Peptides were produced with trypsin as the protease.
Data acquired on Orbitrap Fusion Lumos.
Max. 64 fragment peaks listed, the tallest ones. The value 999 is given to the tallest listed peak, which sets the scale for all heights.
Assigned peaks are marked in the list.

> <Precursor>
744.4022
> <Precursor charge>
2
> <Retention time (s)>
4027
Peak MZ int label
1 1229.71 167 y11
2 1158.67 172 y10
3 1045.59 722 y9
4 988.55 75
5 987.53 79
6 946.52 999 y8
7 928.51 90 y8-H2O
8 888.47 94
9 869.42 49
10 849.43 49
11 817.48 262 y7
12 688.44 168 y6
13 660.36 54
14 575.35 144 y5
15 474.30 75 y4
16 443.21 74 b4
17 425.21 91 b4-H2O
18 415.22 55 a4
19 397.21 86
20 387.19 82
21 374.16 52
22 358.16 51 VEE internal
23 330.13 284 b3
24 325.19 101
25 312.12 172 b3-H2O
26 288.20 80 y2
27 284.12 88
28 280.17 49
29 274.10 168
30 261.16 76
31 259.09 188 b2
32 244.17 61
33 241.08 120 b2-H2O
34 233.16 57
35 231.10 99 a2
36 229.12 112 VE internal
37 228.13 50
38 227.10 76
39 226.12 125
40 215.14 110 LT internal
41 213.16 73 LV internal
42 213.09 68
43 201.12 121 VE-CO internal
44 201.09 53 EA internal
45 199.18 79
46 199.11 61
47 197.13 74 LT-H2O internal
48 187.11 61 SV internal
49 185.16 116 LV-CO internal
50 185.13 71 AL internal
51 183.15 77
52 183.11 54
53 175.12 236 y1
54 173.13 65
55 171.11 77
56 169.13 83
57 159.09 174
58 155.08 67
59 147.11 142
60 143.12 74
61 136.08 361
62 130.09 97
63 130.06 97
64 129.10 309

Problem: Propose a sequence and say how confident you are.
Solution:
- EEALVEELTSVLR [firm]

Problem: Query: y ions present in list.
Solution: y1, y2, y4, y5, y6, y7, y8, y9, y10 and y11.

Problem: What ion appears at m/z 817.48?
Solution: The signal at m/z 817.48 corresponds to y7, namely the last 7 residues (ELTSVLR), charge 1+.

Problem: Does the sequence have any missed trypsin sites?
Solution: Missed cleavages: none.

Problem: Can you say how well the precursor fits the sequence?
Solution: Computed m/z 744.4012, giving +1.3 ppm error.